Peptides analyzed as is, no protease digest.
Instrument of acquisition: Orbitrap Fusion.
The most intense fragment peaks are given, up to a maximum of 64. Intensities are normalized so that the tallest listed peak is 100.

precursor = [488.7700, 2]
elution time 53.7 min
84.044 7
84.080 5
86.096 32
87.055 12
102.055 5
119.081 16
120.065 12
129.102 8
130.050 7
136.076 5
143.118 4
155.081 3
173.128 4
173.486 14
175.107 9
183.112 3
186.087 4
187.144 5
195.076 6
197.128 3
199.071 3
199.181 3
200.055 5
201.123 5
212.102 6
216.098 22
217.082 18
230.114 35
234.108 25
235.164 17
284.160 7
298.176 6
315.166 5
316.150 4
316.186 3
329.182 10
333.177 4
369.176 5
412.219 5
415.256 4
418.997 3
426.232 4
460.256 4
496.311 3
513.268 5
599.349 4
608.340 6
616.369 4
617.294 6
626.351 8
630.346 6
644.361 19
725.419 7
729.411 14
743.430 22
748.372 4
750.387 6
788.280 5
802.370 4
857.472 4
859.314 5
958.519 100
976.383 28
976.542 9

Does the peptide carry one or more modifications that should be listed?
No, none to report.

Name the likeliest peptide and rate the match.
TQVTTLVNT, confident

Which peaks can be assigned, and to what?
84.044 is imm. Q-NH3; 86.096 is imm. L/I; 87.055 is imm. N; 102.055 is y1-H2O; 120.065 is y1; 173.128 is internal VT-CO; 183.112 is internal VT-H2O; 201.123 is internal VT; 212.102 is b2-H2O; 216.098 is y2-H2O; 217.082 is y2-NH3; 230.114 is b2; 234.108 is y2; 298.176 is internal TTL-H2O; 315.166 is y3-H2O; 316.150 is y3-NH3; 316.186 is internal TTL; 329.182 is b3; 333.177 is y3; 412.219 is b4-H2O; 415.256 is internal VTTL; 513.268 is b5-H2O; 616.369 is a6; 626.351 is b6-H2O; 630.346 is y6-H2O; 644.361 is b6; 725.419 is b7-H2O; 729.411 is y7-H2O; 743.430 is b7; 857.472 is b8

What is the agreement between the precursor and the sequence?
Taking 488.7691 as the calculated m/z, the error equals +1.8 ppm.

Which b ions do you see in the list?
b2, b3, b6, b7 and b8.

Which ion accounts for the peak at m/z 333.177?
The peak at m/z 333.177 is y3: the last 3 residues (VNT), charge 1+.